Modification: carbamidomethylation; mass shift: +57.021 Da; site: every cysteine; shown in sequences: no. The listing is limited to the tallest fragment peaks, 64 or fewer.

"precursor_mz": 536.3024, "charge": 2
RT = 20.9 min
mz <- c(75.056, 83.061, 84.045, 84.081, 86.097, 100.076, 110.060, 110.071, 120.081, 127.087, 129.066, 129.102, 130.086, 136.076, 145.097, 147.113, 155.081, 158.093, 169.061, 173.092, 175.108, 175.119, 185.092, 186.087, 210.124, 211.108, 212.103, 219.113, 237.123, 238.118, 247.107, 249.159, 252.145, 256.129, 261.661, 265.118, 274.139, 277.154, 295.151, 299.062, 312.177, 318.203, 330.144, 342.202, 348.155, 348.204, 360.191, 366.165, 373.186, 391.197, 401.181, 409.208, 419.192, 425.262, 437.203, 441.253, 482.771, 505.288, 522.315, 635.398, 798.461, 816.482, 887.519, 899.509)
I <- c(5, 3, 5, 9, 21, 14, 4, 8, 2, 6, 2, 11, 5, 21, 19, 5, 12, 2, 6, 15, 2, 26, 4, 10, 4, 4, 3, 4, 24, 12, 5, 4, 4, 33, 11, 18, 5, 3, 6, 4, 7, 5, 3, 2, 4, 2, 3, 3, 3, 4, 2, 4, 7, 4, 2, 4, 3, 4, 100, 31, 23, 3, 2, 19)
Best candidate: ATTYLPIHR
Probability: 0.99
Mods: none
Formula: C49H78N14O13
Calculated monoisotopic mass: 1070.5873 Da
Mass error: +2.8 ppm
Share of listed intensity explained: 75%
Protein match: ATP synthase subunit beta (atpD, A3DIM9)
Location: 107-115
Species: Acetivibrio thermocellus
Stretches of unproven order: A1-T2
Fragment assignments:
m/z 175.119: y(1)
m/z 312.177: y(2)
m/z 425.262: y(3)
m/z 522.315: y(4)
m/z 261.661: y(4)++
m/z 635.398: y(5)
m/z 318.203: y(5)++
m/z 798.461: y(6)
m/z 899.509: y(7)
m/z 173.092: b(2)
m/z 274.139: b(3)
m/z 437.203: b(4)
m/z 158.093: y(1)-NH3
m/z 295.151: y(2)-NH3
m/z 505.288: y(4)-NH3
m/z 441.253: y(7)-H2O++
m/z 155.081: b(2)-H2O
m/z 256.129: b(3)-H2O
m/z 419.192: b(4)-H2O
m/z 145.097: a(2)
m/z 409.208: a(4)
m/z 237.123: internal TY-CO
m/z 247.107: internal TY-H2O
m/z 249.159: internal YL-CO
m/z 265.118: internal TY
m/z 277.154: internal YL
m/z 348.155: internal TTY-H2O
m/z 348.204: internal PIH
m/z 366.165: internal TTY
m/z 86.097: L/I immonium
m/z 110.071: H immonium
m/z 136.076: Y immonium

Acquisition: The sample: organism: SEM1b microbial consortium (Ruminiclostridium thermocellum, Coprothermobacter proteolyticus, Methanothermobacter thermautotrophicus and others); material: cells from culture; medium: spruce cellulose medium; time: 23 h. Digestion was done with trypsin. Precursors were fragmented using HCD; instrument: Q Exactive.